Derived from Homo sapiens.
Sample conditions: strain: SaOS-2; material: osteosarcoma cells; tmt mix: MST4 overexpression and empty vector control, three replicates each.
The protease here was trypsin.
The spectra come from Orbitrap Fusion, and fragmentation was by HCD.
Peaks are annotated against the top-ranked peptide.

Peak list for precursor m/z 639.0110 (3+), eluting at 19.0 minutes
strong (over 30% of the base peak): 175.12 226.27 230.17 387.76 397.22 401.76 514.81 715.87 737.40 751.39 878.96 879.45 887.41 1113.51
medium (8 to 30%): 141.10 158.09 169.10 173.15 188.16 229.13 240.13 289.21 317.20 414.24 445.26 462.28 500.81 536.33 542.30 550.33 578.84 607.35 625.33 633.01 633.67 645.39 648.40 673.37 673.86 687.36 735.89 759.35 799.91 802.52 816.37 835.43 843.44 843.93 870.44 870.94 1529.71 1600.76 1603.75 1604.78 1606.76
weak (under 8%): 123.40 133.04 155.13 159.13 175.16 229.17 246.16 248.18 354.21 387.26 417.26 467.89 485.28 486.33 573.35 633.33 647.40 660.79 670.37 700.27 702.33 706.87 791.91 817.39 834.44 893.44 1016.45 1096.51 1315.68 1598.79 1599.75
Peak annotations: 175.12: y1 +R | 246.16: y2 +A | 414.24: y4 +PA | 485.28: y5 +A | 542.30: y6 +G | 702.33: y7 +C(cam) | 759.35: y8 +G | 816.37: y9 +G | 887.41: y10 +A | 1016.45: y11 +E | 1113.51: y12 +P | 735.89: y13++ +K(tmt) | 317.20: b1 +(tmt)-S | 445.26: b2 +Q | 802.52: b3 +K(tmt) | 401.76: b3++ | 514.81: b5++ +PE | 550.33: b6++ +A | 578.84: b7++ +G | 607.35: b8++ +G | 687.36: b9++ +C(cam) | 715.87: b10++ +G | 751.39: b11++ +A | 799.91: b12++ +P | 835.43: b13++ +A | 158.09: y1-NH3 | 229.13: y2-NH3 | 397.22: y4-NH3 | 706.87: b10-H2O++ | 289.21: a1 | 417.26: a2 | 633.01: precursor-H2O+++ | 633.33: precursor-NH3+++ | 141.10: int(AP-CO) | 169.10: int(AP) | 240.13: int(APA) | 133.04: imm(C(cam)) | 230.17: intact tag | 633.67: precursor-NH3+++ iso1
Candidate: (tmt)-SQK(tmt)PEAGGC(cam)GAPAAR
Est. probability: 99%
Modifications: a TMT 6/10/11-plex tag on the N-terminus, a TMT 6/10/11-plex tag on K3 and carbamidomethylation on C9; Elemental formula: C74[13C]8H137N23[15N]2O25S; Calculated monoisotopic mass: 1914.0147 Da; Error: -1.9 ppm; Matched intensity: 59%; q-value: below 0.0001; Source protein: TBC1 domain family member 4 (TBC1D4, O60343); Protein positions: 66-80; Taxon: Homo sapiens; Measured neutral mass: 1914.011 Da; Order taken from the database: none